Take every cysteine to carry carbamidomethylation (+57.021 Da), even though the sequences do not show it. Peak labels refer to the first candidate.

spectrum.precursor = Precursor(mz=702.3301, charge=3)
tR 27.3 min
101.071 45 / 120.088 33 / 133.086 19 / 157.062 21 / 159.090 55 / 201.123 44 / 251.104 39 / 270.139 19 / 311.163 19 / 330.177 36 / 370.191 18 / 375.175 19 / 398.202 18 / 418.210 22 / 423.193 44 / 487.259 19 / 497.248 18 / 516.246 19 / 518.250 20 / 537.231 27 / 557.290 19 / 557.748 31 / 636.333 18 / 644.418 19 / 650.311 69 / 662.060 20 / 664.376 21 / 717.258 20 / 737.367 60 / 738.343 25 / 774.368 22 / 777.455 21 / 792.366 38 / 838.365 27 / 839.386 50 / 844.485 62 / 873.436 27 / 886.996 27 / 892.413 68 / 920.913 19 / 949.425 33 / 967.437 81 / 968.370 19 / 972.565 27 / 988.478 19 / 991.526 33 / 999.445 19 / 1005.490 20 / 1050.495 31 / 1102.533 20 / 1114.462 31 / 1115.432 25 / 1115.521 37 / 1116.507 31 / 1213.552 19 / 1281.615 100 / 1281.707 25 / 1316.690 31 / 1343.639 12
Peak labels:
ion	m/z
y3+	423.193
y4+	537.231
y5+	650.311
y6+	737.367
y7+	838.365
y8+	967.437
y9+	1114.462
y9++	557.748
y10+	1213.552
y13++	792.366
b2+	201.123
b8+	892.413
b9+	991.526
y8-H2O+	949.425
b3-H2O+	330.177
internal LNM(+15.99)	375.175
imm Q	101.071
Ranked matches:
* VTFSSLQEVM(+15.99)ETSLNM(+15.99)EK 99%
Mods: oxidation on M10 and oxidation on M16
Theoretical neutral mass: 2103.9704 Da
Precursor mass error: -0.9 ppm
Intensity explained: 39%
Bond coverage: 10 of 17
From protein: Ferritin-like protein (X801_05009, A0A1S8WX80)
Residues: 88-105
Species: Opisthorchis viverrini
Precursor neutral mass: 2103.968 Da
Residues the ladder does not order: V1-T2, F3-S5, L6-E8, M16-K18

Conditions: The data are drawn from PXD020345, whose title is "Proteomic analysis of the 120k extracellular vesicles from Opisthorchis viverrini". Species sampled: Opisthorchis viverrini. Sample details: material: 120k extracellular vesicles from adult worm excretory/secretory products; medium: RPMI 1640 with 1% glucose; extract: intravesicular cargo proteins (sonication release); fraction: gel slice 5. Protein digestion was performed with trypsin. Spectra were acquired on TripleTOF 6600.